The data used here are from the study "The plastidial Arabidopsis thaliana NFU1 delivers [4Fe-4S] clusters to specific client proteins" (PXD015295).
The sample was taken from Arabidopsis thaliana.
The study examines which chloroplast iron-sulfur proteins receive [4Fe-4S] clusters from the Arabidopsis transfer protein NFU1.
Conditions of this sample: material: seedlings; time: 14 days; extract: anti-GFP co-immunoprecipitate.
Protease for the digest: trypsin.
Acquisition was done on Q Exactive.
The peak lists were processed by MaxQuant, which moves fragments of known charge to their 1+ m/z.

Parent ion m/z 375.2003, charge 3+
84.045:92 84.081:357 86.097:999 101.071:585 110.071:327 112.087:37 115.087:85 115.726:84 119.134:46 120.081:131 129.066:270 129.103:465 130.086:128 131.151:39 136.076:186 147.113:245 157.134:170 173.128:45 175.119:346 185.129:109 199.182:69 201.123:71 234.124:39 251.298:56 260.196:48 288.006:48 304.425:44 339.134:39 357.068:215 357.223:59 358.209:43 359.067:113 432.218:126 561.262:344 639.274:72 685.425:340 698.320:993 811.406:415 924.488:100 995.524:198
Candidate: GAALLHEEGAR, 99%
Mods: none | Molecular formula: C47H78N16O16 | Monoisotopic mass: 1122.5782 Da | Error: +0.8 ppm | Bond coverage: 7 of 10 | Order not fixed by the main ion series: G1-A2, E8-A10
Matched peaks:
84.045 92 immonium E-H2O
84.081 357 unassigned
86.097 999 immonium L/I
101.071 585 a(2)+
110.071 327 immonium H
112.087 37 immonium R-NH3
115.087 85 unassigned
115.726 84 unassigned
119.134 46 unassigned
120.081 131 unassigned
129.066 270 b(2)+
129.103 465 unassigned
130.086 128 unassigned
131.151 39 unassigned
136.076 186 unassigned
147.113 245 unassigned
157.134 170 int. AL-CO
173.128 45 unassigned
175.119 346 y(1)+
185.129 109 int. AL
199.182 69 unassigned
201.123 71 unassigned
234.124 39 unassigned
251.298 56 unassigned
260.196 48 unassigned
288.006 48 unassigned
304.425 44 unassigned
339.134 39 unassigned
357.068 215 unassigned
357.223 59 unassigned
358.209 43 unassigned
359.067 113 unassigned
432.218 126 y(4)+
561.262 344 y(5)+
639.274 72 unassigned
685.425 340 unassigned
698.320 993 y(6)+
811.406 415 y(7)+
924.488 100 y(8)+
995.524 198 y(9)+